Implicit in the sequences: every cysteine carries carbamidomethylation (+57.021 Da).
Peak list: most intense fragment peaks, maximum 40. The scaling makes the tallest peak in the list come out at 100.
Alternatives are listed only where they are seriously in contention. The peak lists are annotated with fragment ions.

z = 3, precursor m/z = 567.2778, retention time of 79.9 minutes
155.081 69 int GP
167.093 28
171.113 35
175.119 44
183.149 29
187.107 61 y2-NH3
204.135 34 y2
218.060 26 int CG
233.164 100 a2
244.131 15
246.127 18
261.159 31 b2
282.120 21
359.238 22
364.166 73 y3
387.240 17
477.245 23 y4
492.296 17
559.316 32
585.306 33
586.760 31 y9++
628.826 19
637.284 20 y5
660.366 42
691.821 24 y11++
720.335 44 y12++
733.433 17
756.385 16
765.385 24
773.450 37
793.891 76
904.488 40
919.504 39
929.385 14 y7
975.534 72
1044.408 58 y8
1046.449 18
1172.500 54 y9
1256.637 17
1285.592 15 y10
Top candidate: IFGPIKDYECLCGK
Confidence: firm
Mods: only the fixed ones
Calculated monoisotopic mass: 1698.8110 Da
Intensity explained: 48%
Backbone bonds with an ion: 10 of 13
Protein: DNA-directed RNA polymerase subunit beta' (rpoC, Q1LI21)
Protein positions: 61-74
Species: Cupriavidus metallidurans
Residues the ladder does not order: I1-F2, Y8-E9, G13-K14

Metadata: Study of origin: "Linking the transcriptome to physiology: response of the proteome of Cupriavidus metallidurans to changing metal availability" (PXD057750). Taxon: Cupriavidus metallidurans CH34. Conditions of this sample: medium: Tris-buffered mineral salt medium with sodium gluconate. The protein sample was treated with trypsin for digestion. Spectra were recorded on Orbitrap Exploris 480 using HCD fragmentation.